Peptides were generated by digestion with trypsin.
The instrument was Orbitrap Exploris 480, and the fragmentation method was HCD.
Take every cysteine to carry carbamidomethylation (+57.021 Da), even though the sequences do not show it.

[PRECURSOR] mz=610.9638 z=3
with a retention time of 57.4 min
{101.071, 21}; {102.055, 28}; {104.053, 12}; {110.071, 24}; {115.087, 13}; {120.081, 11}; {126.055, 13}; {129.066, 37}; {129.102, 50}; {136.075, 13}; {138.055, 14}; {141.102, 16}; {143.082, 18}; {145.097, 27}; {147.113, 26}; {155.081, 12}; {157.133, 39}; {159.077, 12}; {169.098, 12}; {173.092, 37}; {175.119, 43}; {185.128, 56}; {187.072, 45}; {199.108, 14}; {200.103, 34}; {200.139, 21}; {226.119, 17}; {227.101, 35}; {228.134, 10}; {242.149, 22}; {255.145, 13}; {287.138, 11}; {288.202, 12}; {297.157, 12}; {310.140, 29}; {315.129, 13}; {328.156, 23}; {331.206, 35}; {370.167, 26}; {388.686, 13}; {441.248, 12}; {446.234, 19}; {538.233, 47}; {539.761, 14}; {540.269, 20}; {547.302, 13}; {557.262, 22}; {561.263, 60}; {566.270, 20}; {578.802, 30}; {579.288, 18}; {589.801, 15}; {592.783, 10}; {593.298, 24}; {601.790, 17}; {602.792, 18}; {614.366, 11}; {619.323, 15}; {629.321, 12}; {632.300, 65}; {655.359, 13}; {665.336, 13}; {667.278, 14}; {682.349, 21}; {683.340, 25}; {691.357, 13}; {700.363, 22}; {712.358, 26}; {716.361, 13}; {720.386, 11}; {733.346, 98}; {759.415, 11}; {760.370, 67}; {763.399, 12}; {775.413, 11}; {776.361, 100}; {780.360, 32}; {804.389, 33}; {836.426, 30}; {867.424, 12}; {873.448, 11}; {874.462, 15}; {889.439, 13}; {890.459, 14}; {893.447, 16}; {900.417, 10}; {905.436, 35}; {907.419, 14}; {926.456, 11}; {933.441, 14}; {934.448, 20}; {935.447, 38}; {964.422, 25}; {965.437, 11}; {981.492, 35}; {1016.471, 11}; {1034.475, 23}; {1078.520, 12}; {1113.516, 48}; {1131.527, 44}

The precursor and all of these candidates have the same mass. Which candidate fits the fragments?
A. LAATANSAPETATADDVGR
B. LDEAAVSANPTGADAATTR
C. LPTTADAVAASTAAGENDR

Chosen: A (LAATANSAPETATADDVGR). Matched fragment ions of the b and y series: 16 for A, 1 for B and 1 for C.

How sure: very strong
Annotation:
  175.119 y1
  331.206 y3
  446.234 y4
  561.263 y5
  632.300 y6
  733.346 y7
  804.389 y8
  905.436 y9
  1034.475 y10
  1131.527 y11
  566.270 y11^2
  601.790 y12^2
  185.128 b2
  629.321 b7
  700.363 b8
  926.456 b10
  1016.471 y10-18
  1113.516 y11-18
  557.262 y11-18^2
  592.783 y12-18^2
  682.349 b8-18
  683.340 b8-17
  157.133 a2
  102.055 E immonium